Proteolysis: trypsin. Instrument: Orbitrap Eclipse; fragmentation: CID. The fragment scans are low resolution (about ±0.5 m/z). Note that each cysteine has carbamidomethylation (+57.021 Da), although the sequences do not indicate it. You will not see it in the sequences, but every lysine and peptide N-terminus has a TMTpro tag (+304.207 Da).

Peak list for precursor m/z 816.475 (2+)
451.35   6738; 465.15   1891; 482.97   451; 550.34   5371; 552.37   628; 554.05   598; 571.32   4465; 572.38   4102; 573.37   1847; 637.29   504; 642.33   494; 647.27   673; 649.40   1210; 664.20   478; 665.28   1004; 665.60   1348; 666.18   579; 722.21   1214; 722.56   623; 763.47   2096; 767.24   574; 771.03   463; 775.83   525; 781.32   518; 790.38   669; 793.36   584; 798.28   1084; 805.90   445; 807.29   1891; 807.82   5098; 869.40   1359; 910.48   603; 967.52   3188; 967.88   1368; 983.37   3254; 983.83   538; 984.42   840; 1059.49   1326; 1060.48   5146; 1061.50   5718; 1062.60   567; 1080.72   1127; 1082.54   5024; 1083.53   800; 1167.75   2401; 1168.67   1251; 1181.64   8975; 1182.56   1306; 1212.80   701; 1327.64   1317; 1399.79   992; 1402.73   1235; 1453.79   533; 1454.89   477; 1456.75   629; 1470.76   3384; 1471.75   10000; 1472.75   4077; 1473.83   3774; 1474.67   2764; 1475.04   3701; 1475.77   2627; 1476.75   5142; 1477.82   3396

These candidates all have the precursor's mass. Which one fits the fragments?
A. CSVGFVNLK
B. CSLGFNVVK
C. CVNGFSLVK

Result: B, CSLGFNVVK. The number of matched b and y ions is 6 for A, 16 for B and 6 for C.

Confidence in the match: confident
Fragment annotation: 1181.64 is b8; 451.35 is y1; 550.34 is y2; 807.82 is prec-H2O++; 1082.54 is b7; 983.37 is b6; 967.52 is y6; 1167.75 is y8; 763.47 is y4; 465.15 is b1; 869.40 is b5; 1182.56 is b8 M+1; 1168.67 is y8 M+1; 649.40 is y3; 1080.72 is y7; 665.28 is b3; 1083.53 is b7 M+1; 647.27 is b3-H2O; 552.37 is b2; 910.48 is y5; 637.29 is a3